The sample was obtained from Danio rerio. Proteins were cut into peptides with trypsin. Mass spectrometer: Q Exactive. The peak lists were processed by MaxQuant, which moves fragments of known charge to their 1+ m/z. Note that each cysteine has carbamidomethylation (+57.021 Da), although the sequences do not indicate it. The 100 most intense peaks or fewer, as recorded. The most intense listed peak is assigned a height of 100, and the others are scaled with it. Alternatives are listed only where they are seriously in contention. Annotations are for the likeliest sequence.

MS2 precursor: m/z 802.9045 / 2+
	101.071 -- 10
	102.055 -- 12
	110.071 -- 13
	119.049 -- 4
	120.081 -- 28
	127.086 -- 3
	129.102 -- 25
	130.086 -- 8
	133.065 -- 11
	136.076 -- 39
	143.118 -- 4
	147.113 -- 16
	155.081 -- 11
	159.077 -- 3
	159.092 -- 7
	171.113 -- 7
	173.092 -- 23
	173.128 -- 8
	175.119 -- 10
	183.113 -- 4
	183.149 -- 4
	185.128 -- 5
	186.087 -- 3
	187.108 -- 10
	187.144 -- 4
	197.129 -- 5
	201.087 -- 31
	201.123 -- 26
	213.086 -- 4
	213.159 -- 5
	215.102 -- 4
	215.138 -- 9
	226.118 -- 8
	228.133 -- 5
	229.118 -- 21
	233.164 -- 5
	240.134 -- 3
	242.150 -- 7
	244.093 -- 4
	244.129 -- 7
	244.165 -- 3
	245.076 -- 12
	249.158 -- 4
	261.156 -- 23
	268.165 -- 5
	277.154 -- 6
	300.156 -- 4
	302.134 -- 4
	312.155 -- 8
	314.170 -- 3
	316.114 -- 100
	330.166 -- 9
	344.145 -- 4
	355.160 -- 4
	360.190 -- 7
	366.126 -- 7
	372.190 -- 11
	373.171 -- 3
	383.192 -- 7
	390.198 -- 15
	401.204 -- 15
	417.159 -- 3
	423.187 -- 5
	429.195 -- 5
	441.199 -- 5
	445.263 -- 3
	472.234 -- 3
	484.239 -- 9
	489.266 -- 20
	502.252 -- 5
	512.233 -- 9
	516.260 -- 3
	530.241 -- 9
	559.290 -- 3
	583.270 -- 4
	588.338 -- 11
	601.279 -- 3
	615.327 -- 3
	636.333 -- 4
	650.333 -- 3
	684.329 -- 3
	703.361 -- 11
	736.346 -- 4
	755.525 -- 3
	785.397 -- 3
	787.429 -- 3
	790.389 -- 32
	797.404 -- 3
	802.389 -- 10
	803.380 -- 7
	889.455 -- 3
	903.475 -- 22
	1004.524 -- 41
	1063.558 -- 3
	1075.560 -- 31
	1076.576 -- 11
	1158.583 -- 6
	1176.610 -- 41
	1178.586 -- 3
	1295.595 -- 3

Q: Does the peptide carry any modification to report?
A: Modifications to report: none.

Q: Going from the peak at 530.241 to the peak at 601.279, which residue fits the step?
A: The residue matching the gap of 71.038 is alanine (A), residue mass 71.037.

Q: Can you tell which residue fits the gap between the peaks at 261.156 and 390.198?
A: The residue matching the gap of 129.042 is glutamate (E), residue mass 129.043.

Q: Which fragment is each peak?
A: y(1) +K at 147.113, y(2) +N at 261.156, y(3) +E at 390.198, y(4) +V at 489.266, y(5) +V at 588.338, y(6) +D at 703.361, y(7) +S at 790.389, y(8) +L at 903.475, y(9) +T at 1004.524, y(10) +A at 1075.560, y(11) +T at 1176.610, b(2) +AE at 201.087, b(3) +D at 316.114, b(4) +L at 429.195, b(5) +T at 530.241, b(6) +A at 601.279, y(1)-H2O at 129.102, y(1)-NH3 at 130.086, y(2)-NH3 at 244.129, y(3)-H2O at 372.190, y(3)-NH3 at 373.171, y(4)-NH3 at 472.234, b(5)-H2O at 512.233, b(6)-H2O at 583.270, b(8)-H2O at 797.404, a(2) at 173.092, a(4) at 401.204, a(5) at 502.252, int(LS-CO) at 173.128, int(LS-H2O) at 183.113, int(DV-CO) at 187.108, int(LT-CO) at 187.144, int(LT-H2O) at 197.129, int(LS) at 201.123, int(DV) at 215.102, int(LT) at 215.138, int(DL) at 229.118, int(EN) at 244.093, int(ED) at 245.076, int(SDV) at 302.134, int(DLT-H2O) at 312.155, int(DVV) at 314.170, int(DLT) at 330.166, immonium E at 102.055

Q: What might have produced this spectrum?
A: AEDLTATLSDVVENK, probability 99%

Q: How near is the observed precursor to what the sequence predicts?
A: Error +0.2 ppm vs. calculated m/z 802.9043.

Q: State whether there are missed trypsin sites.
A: None present.

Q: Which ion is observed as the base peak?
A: The annotation at m/z 316.114 is b(3), which stands for the first 3 residues (AED), charge 1+.